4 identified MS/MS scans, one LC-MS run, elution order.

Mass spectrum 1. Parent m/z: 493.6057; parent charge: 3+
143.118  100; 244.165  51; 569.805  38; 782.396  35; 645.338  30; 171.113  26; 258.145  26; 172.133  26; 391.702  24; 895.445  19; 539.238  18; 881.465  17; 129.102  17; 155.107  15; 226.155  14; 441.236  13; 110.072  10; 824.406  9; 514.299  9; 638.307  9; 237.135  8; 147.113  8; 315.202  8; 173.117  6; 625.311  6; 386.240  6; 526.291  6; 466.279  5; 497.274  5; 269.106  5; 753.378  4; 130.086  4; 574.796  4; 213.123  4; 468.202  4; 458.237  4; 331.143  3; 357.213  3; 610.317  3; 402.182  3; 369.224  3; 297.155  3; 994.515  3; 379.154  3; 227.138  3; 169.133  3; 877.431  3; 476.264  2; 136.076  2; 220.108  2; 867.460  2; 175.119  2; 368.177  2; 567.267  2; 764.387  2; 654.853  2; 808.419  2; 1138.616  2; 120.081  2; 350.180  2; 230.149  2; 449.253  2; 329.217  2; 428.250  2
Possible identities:
  (ac)-KAVSGIVHMQAAPK - 0.90
Modified residues: acetylation on the N-terminus
Intensity explained: 73%
Order taken from the database: A2-V3, G5-I6
What each peak is: 143.12: a1+, 244.17: y2+, 569.81: y11++, 782.40: y7+, 645.34: y6+, 171.11: b1+, 258.15: int(AVS), 391.70: y7++, 881.47: y8+, 129.10: y1-H2O+, 226.16: y2-H2O+, 441.24: y8++, 110.07: imm(H), 514.30: y5+, 237.14: int(VH), 147.11: y1+, 315.20: y3+, 386.24: y4+, 526.29: y10++, 497.27: y5-NH3+, 269.11: int(HM), 130.09: y1-NH3+, 468.20: int(HMQA), 331.14: int(MQA), 357.21: int(VSGI), 402.18: int(MQAA), 227.14: y2-NH3+, 368.18: int(VHM), 654.85: y13++, 428.25: b4+

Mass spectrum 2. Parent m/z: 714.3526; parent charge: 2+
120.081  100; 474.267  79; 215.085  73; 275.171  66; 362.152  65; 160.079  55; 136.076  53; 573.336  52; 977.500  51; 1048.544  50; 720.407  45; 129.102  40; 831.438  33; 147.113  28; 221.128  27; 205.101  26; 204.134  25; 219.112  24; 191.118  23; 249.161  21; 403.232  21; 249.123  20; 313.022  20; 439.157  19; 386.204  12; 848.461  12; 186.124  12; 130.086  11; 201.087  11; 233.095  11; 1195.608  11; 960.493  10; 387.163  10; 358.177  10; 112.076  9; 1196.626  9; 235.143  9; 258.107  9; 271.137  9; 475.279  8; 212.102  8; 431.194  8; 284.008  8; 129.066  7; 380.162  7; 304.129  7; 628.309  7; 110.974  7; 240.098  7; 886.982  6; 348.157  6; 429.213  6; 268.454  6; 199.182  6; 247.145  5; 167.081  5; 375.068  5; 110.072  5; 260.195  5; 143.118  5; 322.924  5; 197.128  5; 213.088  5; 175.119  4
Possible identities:
  MTFAEQFVAQAGK - 0.99
Modified residues: none
Intensity explained: 74%
Order taken from the database: M1-T2
What each peak is: 120.08: imm(F), 474.27: y5+, 215.09: b2-H2O+, 275.17: y3+, 362.15: b3-H2O+, 573.34: y6+, 977.50: y9+, 1048.54: y10+, 720.41: y7+, 129.10: y1-H2O+, 831.44: y8-NH3+, 147.11: y1+, 221.13: int(TF-CO), 205.10: a2+, 204.13: y2+, 219.11: int(FA), 191.12: int(FA-CO), 403.23: y4+, 249.12: int(TF), 386.20: y4-NH3+, 848.46: y8+, 186.12: y2-H2O+, 130.09: y1-NH3+, 201.09: int(AE), 233.10: b2+, 1195.61: y11+, 258.11: int(EQ), 271.14: int(AQA), 129.07: int(AG), 380.16: b3+, 240.10: int(EQ-H2O), 348.16: int(FAE), 247.15: int(FV)

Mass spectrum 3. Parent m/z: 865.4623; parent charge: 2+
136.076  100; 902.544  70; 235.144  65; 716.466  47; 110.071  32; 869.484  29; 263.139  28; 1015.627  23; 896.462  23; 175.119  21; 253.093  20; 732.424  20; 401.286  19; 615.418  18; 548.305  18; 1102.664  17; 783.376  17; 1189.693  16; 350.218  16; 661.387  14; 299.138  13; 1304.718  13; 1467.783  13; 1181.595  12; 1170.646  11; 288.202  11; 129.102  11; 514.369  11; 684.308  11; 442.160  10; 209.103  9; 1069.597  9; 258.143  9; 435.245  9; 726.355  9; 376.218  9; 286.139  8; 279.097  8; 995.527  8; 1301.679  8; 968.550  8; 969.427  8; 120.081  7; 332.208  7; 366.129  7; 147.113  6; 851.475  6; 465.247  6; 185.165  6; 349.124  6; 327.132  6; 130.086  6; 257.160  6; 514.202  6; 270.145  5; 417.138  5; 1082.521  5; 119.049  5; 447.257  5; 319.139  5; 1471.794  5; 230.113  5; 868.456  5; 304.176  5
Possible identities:
  VYYDSSLWTTLLIR - 0.99
Modified residues: none
Intensity explained: 54%
Order taken from the database: V1-Y2
What each peak is: 136.08: imm(Y), 902.54: y7+, 235.14: a2+, 716.47: y6+, 263.14: b2+, 1015.63: y8+, 175.12: y1+, 401.29: y3+, 615.42: y5+, 1102.66: y9+, 1189.69: y10+, 299.14: int(YY-CO), 1304.72: y11+, 1467.78: y12+, 288.20: y2+, 514.37: y4+, 442.16: int(YYD), 279.10: int(YD), 366.13: int(YDS), 327.13: int(YY)

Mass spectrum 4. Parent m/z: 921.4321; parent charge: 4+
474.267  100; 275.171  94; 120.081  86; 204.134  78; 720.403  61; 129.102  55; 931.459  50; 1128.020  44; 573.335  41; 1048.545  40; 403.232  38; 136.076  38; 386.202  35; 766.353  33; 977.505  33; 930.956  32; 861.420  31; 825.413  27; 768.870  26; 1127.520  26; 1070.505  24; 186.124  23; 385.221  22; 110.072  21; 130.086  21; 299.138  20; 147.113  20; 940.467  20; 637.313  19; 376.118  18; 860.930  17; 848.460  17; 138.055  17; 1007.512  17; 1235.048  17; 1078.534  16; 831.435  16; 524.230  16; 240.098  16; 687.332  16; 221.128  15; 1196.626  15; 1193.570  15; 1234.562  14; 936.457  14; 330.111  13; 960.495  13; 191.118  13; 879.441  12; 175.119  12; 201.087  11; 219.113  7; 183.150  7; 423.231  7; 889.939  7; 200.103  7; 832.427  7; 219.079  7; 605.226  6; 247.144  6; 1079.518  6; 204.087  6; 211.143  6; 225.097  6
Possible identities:
  (ac)-VSHC(cam)LELGAASAHYIAGTMEDMTFAEQFVAQAGK - 0.90
Modified residues: acetylation on the N-terminus and carbamidomethylation on C4
Intensity explained: 58%
Order taken from the database: V1-F24
What each peak is: 474.27: y5+, 275.17: y3+, 120.08: imm(F), 204.13: y2+, 720.40: y7+, 129.10: y1-H2O+, 573.34: y6+, 1048.55: y10+, 403.23: y4+, 136.08: imm(Y), 386.20: y4-NH3+, 977.51: y9+, 186.12: y2-H2O+, 385.22: y4-H2O+, 110.07: imm(H), 130.09: y1-NH3+, 147.11: y1+, 376.12: int(MED), 848.46: y8+, 831.44: y8-NH3+, 191.12: int(FA-CO), 201.09: int(AE), 219.11: int(FA), 200.10: int(AQ), 247.14: int(FV), 225.10: int(SH)

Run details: Species sampled: Homo sapiens. MS2 fragmentation method: HCD.